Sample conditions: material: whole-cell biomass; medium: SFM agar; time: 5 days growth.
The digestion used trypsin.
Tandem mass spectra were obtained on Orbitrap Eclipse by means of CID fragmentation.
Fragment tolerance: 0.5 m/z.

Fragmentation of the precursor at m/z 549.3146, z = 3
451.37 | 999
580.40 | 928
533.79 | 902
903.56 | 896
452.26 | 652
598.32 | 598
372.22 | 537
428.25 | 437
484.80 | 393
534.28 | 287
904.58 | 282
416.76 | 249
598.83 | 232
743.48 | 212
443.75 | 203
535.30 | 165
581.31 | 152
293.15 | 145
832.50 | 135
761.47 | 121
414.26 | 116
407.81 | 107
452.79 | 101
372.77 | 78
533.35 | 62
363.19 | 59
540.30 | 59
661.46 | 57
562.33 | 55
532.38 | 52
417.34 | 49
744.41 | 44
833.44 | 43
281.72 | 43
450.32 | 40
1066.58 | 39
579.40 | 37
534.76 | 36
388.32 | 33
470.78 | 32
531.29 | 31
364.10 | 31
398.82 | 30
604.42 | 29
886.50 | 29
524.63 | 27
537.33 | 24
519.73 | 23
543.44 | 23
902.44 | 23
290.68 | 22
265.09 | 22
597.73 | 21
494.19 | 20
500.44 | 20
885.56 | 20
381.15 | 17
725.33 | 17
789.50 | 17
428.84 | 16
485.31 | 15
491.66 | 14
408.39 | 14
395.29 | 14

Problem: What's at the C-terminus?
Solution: Lysine, K.

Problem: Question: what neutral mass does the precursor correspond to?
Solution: 1644.922 Da = 3 × (m/z − 1.00728).

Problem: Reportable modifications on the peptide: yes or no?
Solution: Yes. To report: a TMTpro tag on the N-terminus and a TMTpro tag on K9.

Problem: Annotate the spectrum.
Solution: 290.68 y2++, 372.22 b4-H2O++ or y3++, 407.81 y4++ or b5-H2O++, 416.76 b5++, 443.75 y5++ or b6-H2O++, 451.37 y1, 531.29 b2, 533.79 b7++, 562.33 y2-H2O, 580.40 y2, 581.31 y2 M+1, 598.32 b8++, 743.48 y3, 744.41 y3 M+1, 761.47 b4, 832.50 b5, 833.44 b5 M+1, 903.56 b6, 904.58 b6 M+1, 1066.58 b7

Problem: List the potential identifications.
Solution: {"[TMTpro]-LLDDAAYEK[TMTpro]": "very strong"}

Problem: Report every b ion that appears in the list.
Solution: b2, b4, b5, b6, b7 and b8.

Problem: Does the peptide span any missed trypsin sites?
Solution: Zero missed sites.